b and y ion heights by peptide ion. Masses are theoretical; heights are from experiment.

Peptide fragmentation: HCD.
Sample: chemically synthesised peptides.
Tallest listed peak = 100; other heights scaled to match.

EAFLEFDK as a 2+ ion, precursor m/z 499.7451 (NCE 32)
147.113	21	y1
201.087	17	b2
262.140	38	y2
326.171	3	y5²⁺
348.155	4	b3
399.705	8	y6²⁺
409.208	64	y3
538.251	100	y4
651.335	77	y5
798.403	40	y6
869.440	6	y7

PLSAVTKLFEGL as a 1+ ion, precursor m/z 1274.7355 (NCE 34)
211.144	34	b2
298.176	54	b3
369.213	100	b4
468.282	69	b5
569.329	30	b6
697.424	41	b7
706.413	23	y6
807.461	18	y7
810.508	68	b8
957.577	27	b9
1086.619	16	b10

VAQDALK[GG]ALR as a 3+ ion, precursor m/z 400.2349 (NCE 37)
171.113	18	b2
175.119	62	y1
288.203	30	y2
299.171	4	b3
301.193	2	y4²⁺
357.735	5	y5²⁺
359.240	100	y3
414.198	4	b4
485.235	1	b5
601.378	43	y4
714.462	17	y5
785.499	21	y6
900.526	32	y7

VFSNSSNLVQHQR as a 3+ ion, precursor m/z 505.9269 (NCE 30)
175.119	14	y1
220.622	2	y3²⁺
247.144	21	b2
303.178	18	y2
334.176	2	b3
390.727	3	y6²⁺
440.236	34	y3
447.749	3	y7²⁺
491.265	11	y8²⁺
534.781	25	y9²⁺
568.295	47	y4
591.802	21	y10²⁺
635.318	100	y11²⁺
667.363	35	y5
708.853	33	y12²⁺
780.448	12	y6
894.490	14	y7
981.522	13	y8
1068.554	8	y9

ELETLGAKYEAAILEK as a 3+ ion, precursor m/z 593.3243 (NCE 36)
147.113	63	y1
243.134	60	b2
276.155	62	y2
389.239	84	y3
502.324	28	y4
532.803	34	y9²⁺
568.322	4	y10²⁺
573.361	32	y5
596.832	60	y11²⁺
644.398	51	y6
653.374	26	y12²⁺
703.898	24	y13²⁺
768.419	19	y14²⁺
773.440	52	y7
936.504	100	y8
1064.599	16	y9
1192.657	6	y11